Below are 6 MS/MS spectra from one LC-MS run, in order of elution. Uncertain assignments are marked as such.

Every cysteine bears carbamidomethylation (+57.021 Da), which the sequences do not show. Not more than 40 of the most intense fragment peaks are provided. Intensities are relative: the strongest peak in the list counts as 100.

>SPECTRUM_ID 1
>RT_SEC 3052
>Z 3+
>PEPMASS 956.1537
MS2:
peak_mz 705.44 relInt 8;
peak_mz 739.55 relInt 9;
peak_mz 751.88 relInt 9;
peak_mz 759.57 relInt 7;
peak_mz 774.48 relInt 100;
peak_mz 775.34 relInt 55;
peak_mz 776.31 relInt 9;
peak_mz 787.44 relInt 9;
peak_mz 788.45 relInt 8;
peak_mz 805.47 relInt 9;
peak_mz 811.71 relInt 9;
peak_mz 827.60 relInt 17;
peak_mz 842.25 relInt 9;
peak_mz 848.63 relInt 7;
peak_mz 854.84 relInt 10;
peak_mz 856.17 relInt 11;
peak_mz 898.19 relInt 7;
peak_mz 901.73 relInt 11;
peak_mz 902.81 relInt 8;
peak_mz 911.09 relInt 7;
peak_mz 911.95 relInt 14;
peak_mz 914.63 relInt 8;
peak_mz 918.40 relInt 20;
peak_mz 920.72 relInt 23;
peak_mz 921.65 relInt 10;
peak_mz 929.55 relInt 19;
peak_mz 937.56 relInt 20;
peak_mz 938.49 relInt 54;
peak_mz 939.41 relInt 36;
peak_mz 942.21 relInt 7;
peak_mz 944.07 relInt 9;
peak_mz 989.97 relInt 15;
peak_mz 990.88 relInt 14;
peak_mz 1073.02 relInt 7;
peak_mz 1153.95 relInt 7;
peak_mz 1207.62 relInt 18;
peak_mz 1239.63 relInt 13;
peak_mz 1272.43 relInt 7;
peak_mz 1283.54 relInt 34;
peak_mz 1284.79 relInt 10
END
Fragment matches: 1283.54 is y23^2; 805.47 is b15^2; 856.17 is b16^2; 1239.63 is y11-NH3; 705.44 is b13^2 or y19^3
Putative peptide: DGKPIQLTEGQEITVTTDYSIKGDEK picked at isotope +1
Probability: 85%
Modifications: none; Elemental formula: C123H201N31O47; Bonds covered: 3 of 25

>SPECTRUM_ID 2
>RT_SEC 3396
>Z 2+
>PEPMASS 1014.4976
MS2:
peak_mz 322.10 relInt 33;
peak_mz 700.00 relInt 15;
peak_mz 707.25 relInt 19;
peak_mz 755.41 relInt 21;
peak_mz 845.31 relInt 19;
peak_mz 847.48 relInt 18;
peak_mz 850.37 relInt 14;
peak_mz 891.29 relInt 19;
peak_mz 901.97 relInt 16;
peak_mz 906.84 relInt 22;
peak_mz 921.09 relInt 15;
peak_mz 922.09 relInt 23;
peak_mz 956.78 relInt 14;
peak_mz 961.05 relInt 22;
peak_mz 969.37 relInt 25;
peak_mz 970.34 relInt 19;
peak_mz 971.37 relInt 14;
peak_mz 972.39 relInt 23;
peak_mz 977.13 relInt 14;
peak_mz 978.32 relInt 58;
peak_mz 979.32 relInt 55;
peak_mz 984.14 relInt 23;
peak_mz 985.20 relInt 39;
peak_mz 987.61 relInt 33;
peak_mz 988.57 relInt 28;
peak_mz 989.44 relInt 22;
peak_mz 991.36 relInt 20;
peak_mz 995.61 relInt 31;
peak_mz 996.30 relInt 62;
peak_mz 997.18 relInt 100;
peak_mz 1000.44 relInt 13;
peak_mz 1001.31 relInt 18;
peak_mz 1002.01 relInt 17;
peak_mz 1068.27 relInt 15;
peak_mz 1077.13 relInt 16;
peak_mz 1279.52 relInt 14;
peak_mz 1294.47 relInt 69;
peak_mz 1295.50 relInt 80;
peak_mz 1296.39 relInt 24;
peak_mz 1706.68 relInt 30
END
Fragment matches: 322.10 is y2; 1068.27 is y10; 1294.47 is y12; 755.41 is y14^2; 978.32 is y18^2; 847.48 is y16^2 or y8-NH3
Putative peptide: AFDLASKPEGFGTPTADFR picked at isotope +1
Probability: 65%

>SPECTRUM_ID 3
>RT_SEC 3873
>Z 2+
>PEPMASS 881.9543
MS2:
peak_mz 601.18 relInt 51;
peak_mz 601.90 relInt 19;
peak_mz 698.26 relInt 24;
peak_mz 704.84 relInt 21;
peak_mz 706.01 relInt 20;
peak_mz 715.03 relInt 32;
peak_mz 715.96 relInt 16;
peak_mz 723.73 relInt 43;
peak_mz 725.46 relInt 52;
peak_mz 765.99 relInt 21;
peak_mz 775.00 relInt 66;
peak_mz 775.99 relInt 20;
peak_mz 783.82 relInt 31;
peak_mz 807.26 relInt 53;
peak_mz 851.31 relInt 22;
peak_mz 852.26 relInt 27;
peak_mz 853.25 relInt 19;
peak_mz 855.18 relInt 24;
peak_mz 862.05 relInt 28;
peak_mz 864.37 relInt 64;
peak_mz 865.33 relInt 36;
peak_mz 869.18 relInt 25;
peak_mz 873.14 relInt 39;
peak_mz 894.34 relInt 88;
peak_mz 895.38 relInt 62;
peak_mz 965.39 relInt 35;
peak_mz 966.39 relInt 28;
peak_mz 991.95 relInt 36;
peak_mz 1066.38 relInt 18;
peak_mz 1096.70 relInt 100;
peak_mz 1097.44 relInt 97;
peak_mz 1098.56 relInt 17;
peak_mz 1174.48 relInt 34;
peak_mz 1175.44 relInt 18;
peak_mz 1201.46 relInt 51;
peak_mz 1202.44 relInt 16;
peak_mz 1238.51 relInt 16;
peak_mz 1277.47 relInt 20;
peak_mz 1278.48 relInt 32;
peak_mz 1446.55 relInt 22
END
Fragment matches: 698.26 is y5; 894.34 is y7; 965.39 is y8; 1066.38 is y9; 1277.47 is y11; 725.46 is y13^2; 775.00 is y14^2; 869.18 is b9; 765.99 is y14-H2O^2; 851.31 is b9-H2O; 852.26 is b9-NH3; 873.14 is precursor-H2O^2; 853.25 is b9-NH3+i; 895.38 is y7+i
Putative peptide: VDVN[Deamidated]GPNTAPVYQFLK
Probability: 70%
Could also be: VDVNGPN[Deamidated]TAPVYQFLK (prob. 20%)
Too few site-determining ions to place the modification firmly.

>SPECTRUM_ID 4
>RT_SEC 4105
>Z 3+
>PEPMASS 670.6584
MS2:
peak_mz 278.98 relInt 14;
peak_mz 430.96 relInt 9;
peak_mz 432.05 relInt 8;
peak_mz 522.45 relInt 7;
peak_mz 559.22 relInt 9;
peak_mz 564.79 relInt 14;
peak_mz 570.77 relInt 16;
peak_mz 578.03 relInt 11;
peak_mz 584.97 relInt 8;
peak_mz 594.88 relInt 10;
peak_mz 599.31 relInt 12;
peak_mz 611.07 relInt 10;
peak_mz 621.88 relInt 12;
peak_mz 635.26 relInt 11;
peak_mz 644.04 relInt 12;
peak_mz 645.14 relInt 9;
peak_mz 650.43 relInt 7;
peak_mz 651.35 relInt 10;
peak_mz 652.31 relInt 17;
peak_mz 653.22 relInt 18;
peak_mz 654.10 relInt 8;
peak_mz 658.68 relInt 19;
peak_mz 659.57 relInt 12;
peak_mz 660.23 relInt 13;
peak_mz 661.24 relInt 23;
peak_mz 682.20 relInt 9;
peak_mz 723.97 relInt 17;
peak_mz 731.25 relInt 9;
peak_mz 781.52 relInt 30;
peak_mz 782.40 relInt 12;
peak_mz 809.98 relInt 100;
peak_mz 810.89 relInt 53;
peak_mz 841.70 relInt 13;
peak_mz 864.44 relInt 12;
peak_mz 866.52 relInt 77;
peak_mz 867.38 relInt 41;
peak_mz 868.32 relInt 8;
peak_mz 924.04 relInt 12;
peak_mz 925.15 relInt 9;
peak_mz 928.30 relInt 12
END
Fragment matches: 660.23 is y6; 731.25 is y7; 621.88 is y12^2; 723.97 is y14^2; 781.52 is y15^2; 809.98 is y16^2; 866.52 is y17^2; 278.98 is b2
Putative peptide: YDIGN[Deamidated]GFGHFGIAVEDVAK
Probability: 95%
Modifications: deamidation on N5; Elemental formula: C92H132N22O29; Bonds covered: 7 of 18

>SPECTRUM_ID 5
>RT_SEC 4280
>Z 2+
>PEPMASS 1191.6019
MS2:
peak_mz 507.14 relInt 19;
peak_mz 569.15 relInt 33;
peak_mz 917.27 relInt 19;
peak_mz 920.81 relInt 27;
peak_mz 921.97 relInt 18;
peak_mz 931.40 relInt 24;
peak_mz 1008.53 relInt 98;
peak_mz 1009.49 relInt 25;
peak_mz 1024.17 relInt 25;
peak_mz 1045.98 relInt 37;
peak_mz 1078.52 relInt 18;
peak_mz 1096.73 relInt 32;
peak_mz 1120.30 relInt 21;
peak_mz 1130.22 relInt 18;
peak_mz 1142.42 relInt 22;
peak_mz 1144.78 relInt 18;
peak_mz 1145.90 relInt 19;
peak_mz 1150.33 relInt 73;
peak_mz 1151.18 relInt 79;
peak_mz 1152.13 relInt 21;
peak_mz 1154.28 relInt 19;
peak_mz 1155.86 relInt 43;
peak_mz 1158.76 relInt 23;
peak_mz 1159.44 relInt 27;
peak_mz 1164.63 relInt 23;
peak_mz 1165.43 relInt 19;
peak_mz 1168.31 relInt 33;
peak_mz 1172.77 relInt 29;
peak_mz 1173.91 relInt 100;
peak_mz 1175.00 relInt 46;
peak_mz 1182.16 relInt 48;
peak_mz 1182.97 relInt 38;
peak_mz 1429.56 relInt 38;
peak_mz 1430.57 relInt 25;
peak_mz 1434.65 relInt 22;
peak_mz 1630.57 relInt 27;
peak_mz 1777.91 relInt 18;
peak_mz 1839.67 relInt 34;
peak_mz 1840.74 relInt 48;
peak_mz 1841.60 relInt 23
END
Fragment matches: 569.15 is y5; 1429.56 is y12; 1839.67 is y16; 920.81 is y16^2; 1078.52 is y19^2; 1434.65 is b13-NH3; 1182.16 is precursor-H2O^2; 1430.57 is y12+i
Putative peptide: QPQSTPLTVEEQIM[Oxidation]TIYTGTK picked at isotope +1
Probability: 40%

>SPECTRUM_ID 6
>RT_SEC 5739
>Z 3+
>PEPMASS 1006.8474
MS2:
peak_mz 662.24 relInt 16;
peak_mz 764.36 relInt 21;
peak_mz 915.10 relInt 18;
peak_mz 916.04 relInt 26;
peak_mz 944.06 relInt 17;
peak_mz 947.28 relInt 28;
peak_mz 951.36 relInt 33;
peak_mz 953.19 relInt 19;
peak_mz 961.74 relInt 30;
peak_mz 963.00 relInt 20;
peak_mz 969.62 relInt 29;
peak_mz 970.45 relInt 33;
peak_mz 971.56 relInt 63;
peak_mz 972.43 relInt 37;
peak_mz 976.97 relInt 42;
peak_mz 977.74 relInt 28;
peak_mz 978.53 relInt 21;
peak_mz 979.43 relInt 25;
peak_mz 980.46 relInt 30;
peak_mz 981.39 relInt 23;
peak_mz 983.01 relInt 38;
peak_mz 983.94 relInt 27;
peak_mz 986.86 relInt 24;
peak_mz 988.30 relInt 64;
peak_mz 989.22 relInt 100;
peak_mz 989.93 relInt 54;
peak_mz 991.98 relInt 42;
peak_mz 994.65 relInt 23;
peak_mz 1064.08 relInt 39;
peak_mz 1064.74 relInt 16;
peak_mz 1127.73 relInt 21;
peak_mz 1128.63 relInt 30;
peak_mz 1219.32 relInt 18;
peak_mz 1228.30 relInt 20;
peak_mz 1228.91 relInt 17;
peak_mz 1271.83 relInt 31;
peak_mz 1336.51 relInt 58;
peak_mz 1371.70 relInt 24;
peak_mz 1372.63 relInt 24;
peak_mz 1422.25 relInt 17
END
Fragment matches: 662.24 is y6; 1064.08 is b19^2; 1228.30 is b22^2; 1271.83 is b23^2; 1336.51 is b24^2; 1371.70 is b25^2; 1422.25 is b26^2; 963.00 is b17-H2O^2; 1219.32 is b22-H2O^2
Putative peptide: DVGDVDFNKHEAELFLIAIQTVSEATR picked at isotope +1
Probability: 60%

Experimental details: Cleavage enzyme: trypsin. The technique used to fragment the peptides was CID. Expect fragment mass errors of up to 0.5 m/z.